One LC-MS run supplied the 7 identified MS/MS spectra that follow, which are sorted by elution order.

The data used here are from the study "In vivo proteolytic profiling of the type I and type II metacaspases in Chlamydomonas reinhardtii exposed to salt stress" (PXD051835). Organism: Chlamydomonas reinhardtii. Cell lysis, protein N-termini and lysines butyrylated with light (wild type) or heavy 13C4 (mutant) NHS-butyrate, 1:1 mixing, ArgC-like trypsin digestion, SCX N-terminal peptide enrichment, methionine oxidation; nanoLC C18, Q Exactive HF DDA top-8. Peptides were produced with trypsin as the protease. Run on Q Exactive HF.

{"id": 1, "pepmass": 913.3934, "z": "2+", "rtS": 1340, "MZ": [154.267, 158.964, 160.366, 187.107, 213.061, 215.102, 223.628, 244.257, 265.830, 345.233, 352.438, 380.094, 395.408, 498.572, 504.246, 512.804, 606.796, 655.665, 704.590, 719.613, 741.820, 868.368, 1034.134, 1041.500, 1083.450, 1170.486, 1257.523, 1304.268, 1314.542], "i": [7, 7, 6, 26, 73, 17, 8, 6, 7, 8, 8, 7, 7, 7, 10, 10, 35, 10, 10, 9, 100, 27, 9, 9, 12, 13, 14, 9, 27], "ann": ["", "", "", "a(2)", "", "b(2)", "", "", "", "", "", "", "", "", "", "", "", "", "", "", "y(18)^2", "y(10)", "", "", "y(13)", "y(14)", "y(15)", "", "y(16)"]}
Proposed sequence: DVEPAGSSGSAGSSGSSSSGR
How sure: 0.90
Close rivals: none
Formula: C68H112N24O35

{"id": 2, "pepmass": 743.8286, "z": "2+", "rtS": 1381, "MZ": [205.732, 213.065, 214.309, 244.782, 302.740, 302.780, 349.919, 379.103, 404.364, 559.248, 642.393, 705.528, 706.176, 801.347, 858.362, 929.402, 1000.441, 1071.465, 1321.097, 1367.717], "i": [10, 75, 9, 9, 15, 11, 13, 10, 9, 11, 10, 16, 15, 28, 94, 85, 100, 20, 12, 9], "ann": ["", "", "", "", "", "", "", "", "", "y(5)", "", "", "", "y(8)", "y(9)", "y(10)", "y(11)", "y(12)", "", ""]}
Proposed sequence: AASDAAAAGGGQGPDDR
How sure: 0.90
Close rivals: none
Formula: C57H91N21O26

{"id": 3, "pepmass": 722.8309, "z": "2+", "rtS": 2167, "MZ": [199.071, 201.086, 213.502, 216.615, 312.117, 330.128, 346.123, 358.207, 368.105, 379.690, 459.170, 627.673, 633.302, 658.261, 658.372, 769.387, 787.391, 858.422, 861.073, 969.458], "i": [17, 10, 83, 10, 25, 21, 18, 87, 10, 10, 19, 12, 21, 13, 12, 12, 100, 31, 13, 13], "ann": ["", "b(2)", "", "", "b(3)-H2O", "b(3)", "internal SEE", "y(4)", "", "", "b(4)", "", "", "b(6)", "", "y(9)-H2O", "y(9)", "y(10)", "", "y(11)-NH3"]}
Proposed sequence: [Acetyl]-ASEEQAPSSGTPGGK
How sure: 0.90
Close rivals: none
Formula: C58H93N17O26

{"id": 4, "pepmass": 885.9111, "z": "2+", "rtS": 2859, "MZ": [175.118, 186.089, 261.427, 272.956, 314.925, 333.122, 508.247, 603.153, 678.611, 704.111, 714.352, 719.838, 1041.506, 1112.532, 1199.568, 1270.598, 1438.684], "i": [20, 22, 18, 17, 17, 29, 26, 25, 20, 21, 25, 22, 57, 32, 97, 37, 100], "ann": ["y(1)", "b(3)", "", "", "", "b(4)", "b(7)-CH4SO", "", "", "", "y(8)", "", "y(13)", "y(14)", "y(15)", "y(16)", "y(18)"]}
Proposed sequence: GGAM[Oxidation]PAASAGGGGVDAAGGAPR
How sure: 0.90
Close rivals: none
Formula: C70H115N25O27S

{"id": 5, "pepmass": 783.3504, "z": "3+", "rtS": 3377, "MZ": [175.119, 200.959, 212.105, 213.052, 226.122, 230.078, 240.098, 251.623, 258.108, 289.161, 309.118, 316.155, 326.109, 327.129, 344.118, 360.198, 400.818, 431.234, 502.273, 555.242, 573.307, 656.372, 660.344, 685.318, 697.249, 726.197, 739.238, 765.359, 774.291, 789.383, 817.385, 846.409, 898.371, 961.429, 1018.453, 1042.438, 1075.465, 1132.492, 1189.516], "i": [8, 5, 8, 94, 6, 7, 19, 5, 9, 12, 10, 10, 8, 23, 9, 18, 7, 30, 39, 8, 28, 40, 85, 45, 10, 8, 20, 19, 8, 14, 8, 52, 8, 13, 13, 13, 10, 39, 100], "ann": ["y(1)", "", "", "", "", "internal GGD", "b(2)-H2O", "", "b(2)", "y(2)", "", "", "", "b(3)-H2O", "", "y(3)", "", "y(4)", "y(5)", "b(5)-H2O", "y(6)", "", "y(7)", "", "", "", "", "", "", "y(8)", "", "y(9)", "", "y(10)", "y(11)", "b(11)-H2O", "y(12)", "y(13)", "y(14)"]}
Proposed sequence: EQSLDGTNAGSVGGGGDGESAAAANR
How sure: 0.99
Close rivals: none
Formula: C90H146N32O42

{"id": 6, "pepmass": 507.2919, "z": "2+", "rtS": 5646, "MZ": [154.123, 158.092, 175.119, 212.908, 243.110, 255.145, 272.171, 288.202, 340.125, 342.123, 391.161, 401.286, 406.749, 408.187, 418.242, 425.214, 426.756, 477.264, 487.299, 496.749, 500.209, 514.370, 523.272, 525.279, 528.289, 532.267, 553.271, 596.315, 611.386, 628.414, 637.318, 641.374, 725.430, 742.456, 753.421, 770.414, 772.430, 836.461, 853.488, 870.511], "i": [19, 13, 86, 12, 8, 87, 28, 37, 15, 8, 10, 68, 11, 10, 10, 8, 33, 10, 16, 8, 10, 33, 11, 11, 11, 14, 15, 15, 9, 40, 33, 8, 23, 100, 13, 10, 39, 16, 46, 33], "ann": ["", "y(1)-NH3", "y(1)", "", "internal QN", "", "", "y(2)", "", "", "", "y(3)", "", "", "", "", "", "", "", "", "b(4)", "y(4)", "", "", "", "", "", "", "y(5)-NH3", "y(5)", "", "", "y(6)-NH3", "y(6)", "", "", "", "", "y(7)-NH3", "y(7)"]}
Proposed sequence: [Acetyl]-TQNNILIR
How sure: 0.99
Close rivals: none
Formula: C43H76N14O14

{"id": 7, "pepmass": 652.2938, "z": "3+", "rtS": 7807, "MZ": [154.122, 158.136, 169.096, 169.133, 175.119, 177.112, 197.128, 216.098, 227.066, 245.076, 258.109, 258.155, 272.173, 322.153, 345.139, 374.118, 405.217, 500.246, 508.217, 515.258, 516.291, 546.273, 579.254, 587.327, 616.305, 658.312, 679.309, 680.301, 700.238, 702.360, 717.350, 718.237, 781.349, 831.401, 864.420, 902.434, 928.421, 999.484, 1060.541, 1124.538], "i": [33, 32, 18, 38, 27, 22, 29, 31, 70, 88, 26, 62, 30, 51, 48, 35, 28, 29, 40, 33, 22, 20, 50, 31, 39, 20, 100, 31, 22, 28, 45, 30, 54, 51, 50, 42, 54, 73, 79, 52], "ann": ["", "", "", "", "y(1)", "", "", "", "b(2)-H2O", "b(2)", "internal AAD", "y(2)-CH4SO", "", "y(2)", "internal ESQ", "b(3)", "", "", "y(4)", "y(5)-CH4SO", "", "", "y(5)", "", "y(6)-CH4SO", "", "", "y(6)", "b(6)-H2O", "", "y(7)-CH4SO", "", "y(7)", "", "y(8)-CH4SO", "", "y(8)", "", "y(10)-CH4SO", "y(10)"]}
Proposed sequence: [Acetyl]-SDESQELPVFTTAADM[Oxidation]R
How sure: 0.99
Close rivals: none
Formula: C81H127N21O33S